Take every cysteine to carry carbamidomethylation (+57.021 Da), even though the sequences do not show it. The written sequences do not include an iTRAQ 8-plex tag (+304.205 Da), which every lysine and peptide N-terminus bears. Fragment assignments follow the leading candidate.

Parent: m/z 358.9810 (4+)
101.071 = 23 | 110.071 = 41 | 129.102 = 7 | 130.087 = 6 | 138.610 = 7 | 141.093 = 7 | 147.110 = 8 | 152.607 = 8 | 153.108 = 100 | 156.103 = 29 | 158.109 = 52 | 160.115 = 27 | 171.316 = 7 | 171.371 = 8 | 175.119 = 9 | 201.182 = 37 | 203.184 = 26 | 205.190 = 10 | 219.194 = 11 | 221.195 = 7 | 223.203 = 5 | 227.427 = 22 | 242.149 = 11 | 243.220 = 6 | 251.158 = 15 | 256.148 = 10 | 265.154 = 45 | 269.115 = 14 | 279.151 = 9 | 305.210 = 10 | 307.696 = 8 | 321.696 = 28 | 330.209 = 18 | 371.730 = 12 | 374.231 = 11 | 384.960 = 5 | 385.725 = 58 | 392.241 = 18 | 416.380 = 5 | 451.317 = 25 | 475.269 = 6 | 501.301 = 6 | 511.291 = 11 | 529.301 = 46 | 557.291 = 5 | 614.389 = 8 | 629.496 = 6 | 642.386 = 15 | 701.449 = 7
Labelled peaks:
y1 +K: 451.317
b1 +S: 392.241
b2 +H: 529.301
b2++: 265.154
b3 +I: 642.386
b3++: 321.696
b4++ +Q: 385.725
b2-H2O: 511.291
b2-H2O++: 256.148
a2: 501.301
a3: 614.389
imm(Q): 101.071
imm(H): 110.071
tag ion: 305.210
Leading candidate: SHIQLVK 0.95
Modifications: only the fixed ones
Elemental formula: C51[13C]14H113N17[15N]2O16
Precursor mass error: -5.2 ppm
Precursor neutral mass: 1431.895 Da
Order taken from the database: L5-V6

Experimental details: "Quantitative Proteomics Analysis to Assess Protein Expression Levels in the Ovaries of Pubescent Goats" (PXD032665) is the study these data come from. Origin (species): Capra hircus. Proteins were digested with trypsin. The data come from Q Exactive HF.